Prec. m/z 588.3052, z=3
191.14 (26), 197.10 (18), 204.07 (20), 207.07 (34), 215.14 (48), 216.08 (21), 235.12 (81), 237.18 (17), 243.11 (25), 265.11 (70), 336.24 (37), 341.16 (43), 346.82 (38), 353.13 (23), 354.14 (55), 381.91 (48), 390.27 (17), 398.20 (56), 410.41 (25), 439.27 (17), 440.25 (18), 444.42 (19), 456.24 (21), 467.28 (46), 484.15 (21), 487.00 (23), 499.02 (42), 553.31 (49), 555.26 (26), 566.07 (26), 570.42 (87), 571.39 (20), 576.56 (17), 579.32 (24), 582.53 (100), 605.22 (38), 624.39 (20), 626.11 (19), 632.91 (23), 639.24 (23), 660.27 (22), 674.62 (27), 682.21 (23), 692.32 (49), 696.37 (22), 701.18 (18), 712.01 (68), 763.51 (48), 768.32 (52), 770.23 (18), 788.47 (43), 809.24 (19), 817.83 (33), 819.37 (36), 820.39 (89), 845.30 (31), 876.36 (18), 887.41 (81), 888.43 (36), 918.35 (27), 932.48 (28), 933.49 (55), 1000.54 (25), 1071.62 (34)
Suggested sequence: ANIRN[+0.9840]MSVIAHVDHGK
Reliability: weak
Competing matches: AN[+0.9840]IRNMSVIAHVDHGK - very weak
These differ only in where the modification sits.
From protein: Elongation factor 2 (Eef2, P58252) | Position in protein: 17-32
Labelled peaks for the first candidate:
191.14 26 ?
197.10 18 ?
204.07 20 y2
207.07 34 ?
215.14 48 ?
216.08 21 ?
235.12 81 ?
237.18 17 ?
243.11 25 ?
265.11 70 ?
336.24 37 ?
341.16 43 y3
346.82 38 y6++
353.13 23 ?
354.14 55 ?
381.91 48 ?
390.27 17 ?
398.20 56 ?
410.41 25 ?
439.27 17 ?
440.25 18 ?
444.42 19 b8++
456.24 21 y4
467.28 46 ?
484.15 21 ?
487.00 23 ?
499.02 42 ?
553.31 49 ?
555.26 26 y5
566.07 26 ?
570.42 87 b5
571.39 20 b5 M+1
576.56 17 ?
579.32 24 ?
582.53 100 precursor-H2O+++
605.22 38 b11++
624.39 20 ?
626.11 19 ?
632.91 23 ?
639.24 23 ?
660.27 22 ?
674.62 27 ?
682.21 23 ?
692.32 49 y6
696.37 22 ?
701.18 18 b6
712.01 68 b13++
763.51 48 y7
768.32 52 ?
770.23 18 ?
788.47 43 b7
809.24 19 b15++
817.83 33 ?
819.37 36 ?
820.39 89 ?
845.30 31 ?
876.36 18 y8
887.41 81 b8
888.43 36 b8 M+1
918.35 27 ?
932.48 28 ?
933.49 55 ?
1000.54 25 b9
1071.62 34 b10

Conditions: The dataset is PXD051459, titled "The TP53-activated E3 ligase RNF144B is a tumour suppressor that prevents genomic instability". The specimen is from Mus musculus. Conditions of this sample: material: oncogene-expressing (E1A, HRas G12V) mouse embryonic fibroblasts; genotype: control shRNA (Renilla); medium: DMEM with 10% FBS. Digestion protease: trypsin. Acquisition details: instrument Orbitrap Eclipse, fragmentation HCD. Fragment tolerance: 0.5 m/z.